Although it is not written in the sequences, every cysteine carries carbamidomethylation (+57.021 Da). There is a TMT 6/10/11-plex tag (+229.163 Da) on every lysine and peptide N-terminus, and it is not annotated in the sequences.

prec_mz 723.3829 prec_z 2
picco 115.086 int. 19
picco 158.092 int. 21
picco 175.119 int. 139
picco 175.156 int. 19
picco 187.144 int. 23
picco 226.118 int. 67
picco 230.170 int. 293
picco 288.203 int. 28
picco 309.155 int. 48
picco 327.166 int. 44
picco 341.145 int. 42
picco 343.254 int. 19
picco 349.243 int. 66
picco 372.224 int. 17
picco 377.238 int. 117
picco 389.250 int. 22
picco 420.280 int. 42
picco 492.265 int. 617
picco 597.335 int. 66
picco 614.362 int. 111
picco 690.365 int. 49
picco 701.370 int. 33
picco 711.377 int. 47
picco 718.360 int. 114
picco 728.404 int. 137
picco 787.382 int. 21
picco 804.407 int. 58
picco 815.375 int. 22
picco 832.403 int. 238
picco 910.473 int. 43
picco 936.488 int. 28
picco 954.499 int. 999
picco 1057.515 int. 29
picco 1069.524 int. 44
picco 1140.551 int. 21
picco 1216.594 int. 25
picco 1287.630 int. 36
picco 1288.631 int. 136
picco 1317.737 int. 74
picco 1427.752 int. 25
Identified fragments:
175.119,y1
288.203,y2
389.250,y3
614.362,y5
728.404,y6
954.499,y8
1069.524,y9
377.238,b1
492.265,b2
718.360,b4
832.403,b5
1057.515,b7
158.092,y1-NH3
372.224,y3-NH3
597.335,y5-NH3
711.377,y6-NH3
936.488,y8-H2O
815.375,b5-NH3
1140.551,b8-H2O
349.243,a1
690.365,a4
804.407,a5
226.118,internal PQ
309.155,internal PQT-H2O
327.166,internal PQT
341.145,internal PEN
230.170,cleaved tag
Best match: FDPENPQTLR
Chance of being right: 0.99
Modified residues: only the fixed ones
Calculated mass: 1444.7513 Da
Share of listed intensity explained: 87%
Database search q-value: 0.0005
Order not shown by the fragments: P3-E4, P6-Q7

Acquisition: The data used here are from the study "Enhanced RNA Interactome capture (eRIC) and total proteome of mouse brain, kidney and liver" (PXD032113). Organism of origin: Mus musculus. Sample details: strain: C57BL/6J; genotype: wild type. Protease: trypsin. Instrument: Orbitrap Fusion Lumos.